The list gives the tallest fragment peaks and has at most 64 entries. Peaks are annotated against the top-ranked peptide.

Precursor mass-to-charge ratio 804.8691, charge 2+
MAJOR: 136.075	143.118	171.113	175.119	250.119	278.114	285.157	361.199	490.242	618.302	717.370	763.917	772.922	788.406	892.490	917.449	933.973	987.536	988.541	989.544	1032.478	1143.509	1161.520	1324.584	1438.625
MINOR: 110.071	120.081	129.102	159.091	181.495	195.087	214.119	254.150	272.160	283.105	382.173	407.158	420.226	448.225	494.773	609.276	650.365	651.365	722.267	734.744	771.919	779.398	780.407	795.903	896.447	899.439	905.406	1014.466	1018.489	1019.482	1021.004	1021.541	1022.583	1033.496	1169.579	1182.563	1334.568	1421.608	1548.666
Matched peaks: 175.119 y1+ +R, 361.199 y2+ +W, 490.242 y3+ +E, 618.302 y4+ +Q, 717.370 y5+ +V, 788.406 y6+ +A, 917.449 y7+ +E, 1032.478 y8+ +D, 1161.520 y9+ +E, 1324.584 y10+ +Y, 1438.625 y11+ +N, 171.113 b2+ +AV, 285.157 b3+ +N, 448.225 b4+ +Y, 899.439 y7-H2O+, 1014.466 y8-H2O+, 1143.509 y9-H2O+, 1421.608 y11-NH3+, 143.118 a2+, 420.226 a4+, 214.119 int. VN, 250.119 int. NY-CO, 278.114 int. NY, 407.158 int. NYE, 136.075 imm Y, 159.091 imm W
Proposed peptides:
#1 AVNYEDEAVQEWR (high, 99%)
Modifications: none
Precursor error: +1.3 ppm
Matched intensity: 65%
Cleavages seen: 11 of 12
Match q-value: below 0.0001
Protein's organism: Toxoplasma gondii

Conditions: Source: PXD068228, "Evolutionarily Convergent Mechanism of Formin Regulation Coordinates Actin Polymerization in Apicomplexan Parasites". Organism(s): Toxoplasma gondii ME49. Proteolysis was carried out with trypsin. What were the spectra measured on? Orbitrap Eclipse.